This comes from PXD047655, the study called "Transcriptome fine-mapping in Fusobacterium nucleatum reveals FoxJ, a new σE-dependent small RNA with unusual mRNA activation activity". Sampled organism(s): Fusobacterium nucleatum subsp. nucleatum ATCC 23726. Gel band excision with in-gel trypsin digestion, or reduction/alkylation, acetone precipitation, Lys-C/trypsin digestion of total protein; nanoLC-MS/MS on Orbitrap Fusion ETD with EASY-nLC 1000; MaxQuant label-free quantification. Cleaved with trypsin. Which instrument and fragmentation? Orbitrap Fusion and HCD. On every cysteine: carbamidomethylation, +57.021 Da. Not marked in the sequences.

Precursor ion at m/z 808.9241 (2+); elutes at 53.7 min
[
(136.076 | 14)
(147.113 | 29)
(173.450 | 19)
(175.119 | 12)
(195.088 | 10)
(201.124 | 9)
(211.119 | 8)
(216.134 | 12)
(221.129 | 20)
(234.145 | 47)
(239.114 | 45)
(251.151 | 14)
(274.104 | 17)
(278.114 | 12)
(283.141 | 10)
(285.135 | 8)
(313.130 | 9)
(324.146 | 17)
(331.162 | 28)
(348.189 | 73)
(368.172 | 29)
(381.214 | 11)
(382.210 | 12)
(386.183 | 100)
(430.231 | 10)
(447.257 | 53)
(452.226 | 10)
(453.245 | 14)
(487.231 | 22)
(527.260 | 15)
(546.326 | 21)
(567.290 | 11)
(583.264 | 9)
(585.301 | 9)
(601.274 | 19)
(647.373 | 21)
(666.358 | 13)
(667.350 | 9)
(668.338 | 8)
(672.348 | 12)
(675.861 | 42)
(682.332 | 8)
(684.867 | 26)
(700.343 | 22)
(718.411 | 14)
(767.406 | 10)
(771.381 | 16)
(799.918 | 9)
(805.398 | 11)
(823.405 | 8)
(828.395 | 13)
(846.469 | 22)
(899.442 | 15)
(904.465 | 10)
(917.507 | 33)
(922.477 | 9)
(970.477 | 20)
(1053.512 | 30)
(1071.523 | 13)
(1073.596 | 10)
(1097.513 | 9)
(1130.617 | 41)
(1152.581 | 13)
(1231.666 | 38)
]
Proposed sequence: TFHTGGVAGAATVVNSK
Posterior probability: 99%
Next best: none
Modified residues: none
Calculated mass: 1615.8318 Da
Explained intensity: 77%
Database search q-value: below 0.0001
From protein: DNA-directed RNA polymerase subunit beta' (rpoC, Q8RHI7)
Position in protein: 892-908
Precursor neutral mass: 1615.834 Da
Order taken from the database: T1-F2
What each peak is:
[
(136.076 | 14) = ?
(147.113 | 29) = y1
(173.450 | 19) = ?
(175.119 | 12) = ?
(195.088 | 10) = ?
(201.124 | 9) = int TV
(211.119 | 8) = int HT-CO
(216.134 | 12) = y2-H2O
(221.129 | 20) = a2
(234.145 | 47) = y2
(239.114 | 45) = int HT
(251.151 | 14) = ?
(274.104 | 17) = ?
(278.114 | 12) = ?
(283.141 | 10) = ?
(285.135 | 8) = int FH
(313.130 | 9) = ?
(324.146 | 17) = ?
(331.162 | 28) = y3-NH3
(348.189 | 73) = y3
(368.172 | 29) = b3-H2O
(381.214 | 11) = ?
(382.210 | 12) = ?
(386.183 | 100) = b3
(430.231 | 10) = y4-NH3
(447.257 | 53) = y4
(452.226 | 10) = ?
(453.245 | 14) = ?
(487.231 | 22) = b4
(527.260 | 15) = b12-H2O^2
(546.326 | 21) = y5
(567.290 | 11) = ?
(583.264 | 9) = b6-H2O
(585.301 | 9) = ?
(601.274 | 19) = b6
(647.373 | 21) = y6
(666.358 | 13) = ?
(667.350 | 9) = ?
(668.338 | 8) = ?
(672.348 | 12) = a7
(675.861 | 42) = y15-H2O^2
(682.332 | 8) = b7-H2O
(684.867 | 26) = y15^2
(700.343 | 22) = b7
(718.411 | 14) = y7
(767.406 | 10) = ?
(771.381 | 16) = b8
(799.918 | 9) = prec-H2O^2
(805.398 | 11) = ?
(823.405 | 8) = ?
(828.395 | 13) = b9
(846.469 | 22) = y9
(899.442 | 15) = b10
(904.465 | 10) = ?
(917.507 | 33) = y10
(922.477 | 9) = ?
(970.477 | 20) = b11
(1053.512 | 30) = b12-H2O
(1071.523 | 13) = b12
(1073.596 | 10) = y12
(1097.513 | 9) = ?
(1130.617 | 41) = y13
(1152.581 | 13) = b13-H2O
(1231.666 | 38) = y14
]